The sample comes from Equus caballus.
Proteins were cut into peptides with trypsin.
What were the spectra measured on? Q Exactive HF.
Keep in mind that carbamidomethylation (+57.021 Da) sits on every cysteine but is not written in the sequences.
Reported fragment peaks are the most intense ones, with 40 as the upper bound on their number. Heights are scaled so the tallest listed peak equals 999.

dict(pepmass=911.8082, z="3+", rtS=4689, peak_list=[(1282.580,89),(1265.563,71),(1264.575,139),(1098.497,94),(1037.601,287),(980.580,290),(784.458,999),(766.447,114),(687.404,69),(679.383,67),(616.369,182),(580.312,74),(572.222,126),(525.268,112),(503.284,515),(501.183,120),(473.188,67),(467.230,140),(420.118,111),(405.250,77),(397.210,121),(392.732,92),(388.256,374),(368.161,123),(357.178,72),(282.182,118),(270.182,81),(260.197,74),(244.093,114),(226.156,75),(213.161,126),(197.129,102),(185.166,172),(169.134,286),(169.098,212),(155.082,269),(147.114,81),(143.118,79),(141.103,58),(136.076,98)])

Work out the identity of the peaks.
y1 147.114
y2 260.197
y4 388.256
y5 503.284
y6 616.369
y7 687.404
y8 784.458
y8^2+ 392.732
y10 980.580
y11 1037.601
b2 213.161
b3 270.182
b5 580.312
b6 679.383
b10 1098.497
b12 1282.580
b12-18 1264.575
a2 185.166
internal PA-28 141.103
internal GP 155.082
internal PA 169.098
internal PV-28 169.134
internal PV 197.129
internal N(+0.98)GA 244.093
internal PAI 282.182
internal AIN(+0.98)G 357.178
internal GYF 368.161
internal PAIN(+0.98) 397.210
internal SGCD 420.118
internal VGYF 467.230
internal PAIN(+0.98)GA 525.268
imm(Y) 136.076

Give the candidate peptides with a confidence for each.
IVGYFVSGCDPSLMGIGPVPAIN(+0.98)GALK (99%)

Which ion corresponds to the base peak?
That peak, m/z 784.458, is y8: the last 8 residues (PAINGALK), charge 1+.

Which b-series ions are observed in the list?
b2, b3, b5, b6, b10 and b12.